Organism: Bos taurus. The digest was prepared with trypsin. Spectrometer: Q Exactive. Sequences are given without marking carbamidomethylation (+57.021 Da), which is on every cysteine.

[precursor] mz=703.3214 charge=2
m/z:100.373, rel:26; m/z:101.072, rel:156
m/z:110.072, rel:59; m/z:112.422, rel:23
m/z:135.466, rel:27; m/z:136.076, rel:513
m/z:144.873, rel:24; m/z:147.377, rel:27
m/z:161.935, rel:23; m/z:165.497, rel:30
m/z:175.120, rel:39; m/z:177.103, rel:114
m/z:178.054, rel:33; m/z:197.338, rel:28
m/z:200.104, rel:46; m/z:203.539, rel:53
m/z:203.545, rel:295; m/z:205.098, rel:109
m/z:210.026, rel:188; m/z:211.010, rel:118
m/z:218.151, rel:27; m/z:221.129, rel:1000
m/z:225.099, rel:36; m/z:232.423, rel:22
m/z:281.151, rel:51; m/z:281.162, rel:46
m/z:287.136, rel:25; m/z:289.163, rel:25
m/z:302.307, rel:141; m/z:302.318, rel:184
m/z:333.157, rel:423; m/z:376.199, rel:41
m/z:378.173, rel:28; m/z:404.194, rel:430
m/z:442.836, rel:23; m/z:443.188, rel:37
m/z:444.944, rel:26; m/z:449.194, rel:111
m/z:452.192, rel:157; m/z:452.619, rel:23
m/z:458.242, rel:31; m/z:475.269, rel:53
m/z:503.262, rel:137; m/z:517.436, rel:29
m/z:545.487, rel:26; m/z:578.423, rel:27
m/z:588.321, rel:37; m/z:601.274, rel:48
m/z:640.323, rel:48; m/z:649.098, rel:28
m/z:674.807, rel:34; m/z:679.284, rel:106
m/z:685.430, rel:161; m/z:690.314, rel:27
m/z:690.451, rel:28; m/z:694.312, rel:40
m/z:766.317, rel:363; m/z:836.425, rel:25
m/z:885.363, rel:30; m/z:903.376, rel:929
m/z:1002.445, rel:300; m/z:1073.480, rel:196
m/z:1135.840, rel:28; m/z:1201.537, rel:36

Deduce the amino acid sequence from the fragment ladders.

Given a precursor m/z of 703.3214 and a charge of 2+, the neutral mass equals 1404.628 Da.

y fragments, read from the C-terminus, starting with one water and one proton (19.018):
y1 175.120: +156.102 = R
y? 289.163: +114.043 = a gap consistent with N, or G + G
y? 449.194: +160.031 = C(+57.02)
y? 679.284: +230.090 = tentatively E + T, or M + V, order unknown
y? 766.317: +87.033 = S
y? 903.376: +137.059 = H
y? 1002.445: +99.069 = V
y? 1073.480: +71.035 = A
y? 1201.537: +128.057 = Q
Delta mass, final y ion to intact peptide (MH+): 204.10 = tentatively F + G, order unknown

b ions, from the N-terminus, starting at a proton (1.007):
b2 205.098: +204.091 = tentatively F + G, order unknown
b3 333.157: +128.059 = Q
b4 404.194: +71.037 = A
b5 503.262: +99.068 = V
b6 640.323: +137.061 = H

That gives (204.091 Da)QAVHS(230.090 Da)C(114.043 Da)R; these steps do not settle the rest.

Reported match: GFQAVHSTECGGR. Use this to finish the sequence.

The gap of 204.091 is GF, calculated 204.090.
The gap of 230.090 is TE, calculated 230.090.
The gap of 114.043 is GG, calculated 114.043.
Peptide mass: 1404.620 Da (calculated).

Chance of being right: 99%
Fragment annotation: immonium Q at 101.07 | immonium H at 110.07 | y1 at 175.12 | a2 at 177.10 | int QA at 200.10 | b2 at 205.10 | int HS at 225.10 | y3 at 289.16 | b3 at 333.16 | a4 at 376.20 | b4 at 404.19 | y8-H2O++ at 443.19 | y4 at 449.19 | y8++ at 452.19 | a5 at 475.27 | b5 at 503.26 | y11++ at 601.27 | b6 at 640.32 | y12++ at 674.81 | y6 at 679.28 | p-H2O++ at 694.31 | y7 at 766.32 | y8-H2O at 885.36 | y8 at 903.38 | y9 at 1002.45 | y10 at 1073.48 | y11 at 1201.54